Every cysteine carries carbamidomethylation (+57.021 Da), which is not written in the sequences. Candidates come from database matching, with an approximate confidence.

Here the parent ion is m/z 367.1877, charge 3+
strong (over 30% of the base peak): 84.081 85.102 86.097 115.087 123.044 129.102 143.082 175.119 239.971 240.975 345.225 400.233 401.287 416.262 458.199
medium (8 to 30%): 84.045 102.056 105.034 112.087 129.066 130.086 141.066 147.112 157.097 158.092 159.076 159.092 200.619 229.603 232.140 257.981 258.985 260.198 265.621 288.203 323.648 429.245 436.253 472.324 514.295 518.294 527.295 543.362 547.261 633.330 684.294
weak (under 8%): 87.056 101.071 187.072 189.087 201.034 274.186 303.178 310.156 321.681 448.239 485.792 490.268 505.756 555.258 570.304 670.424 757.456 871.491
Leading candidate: ADRDPEAAVR - very high, 99%
Molecular formula: C44H74N16O17
Matched intensity: 24%
Bonds covered: 7 of 9
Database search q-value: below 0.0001
Species: Pseudomonas aeruginosa
Neutral mass: 1098.541 Da
Assignments: 84.045: Imm-E-H2O, 102.056: Imm-E, 112.087: Imm-R-NH3, 158.092: y(1)-NH3, 159.076: a(2), 175.119: y(1), 187.072: b(2), 229.603: b(4)++, 274.186: y(2), 321.681: y(6)++, 345.225: y(3), 416.262: y(4), 448.239: y(8)-H2O++, 458.199: b(4), 505.756: y(9)-H2O++, 527.295: y(5)-H2O, 555.258: b(5), 684.294: b(6)

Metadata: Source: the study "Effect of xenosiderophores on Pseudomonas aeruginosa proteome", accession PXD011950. Taxonomy: Pseudomonas aeruginosa PAO1. Sample conditions: strain: PAO1; material: cell lysate; medium: iron-starvation medium. Enzyme used for proteolysis: trypsin. The data come from Q Exactive.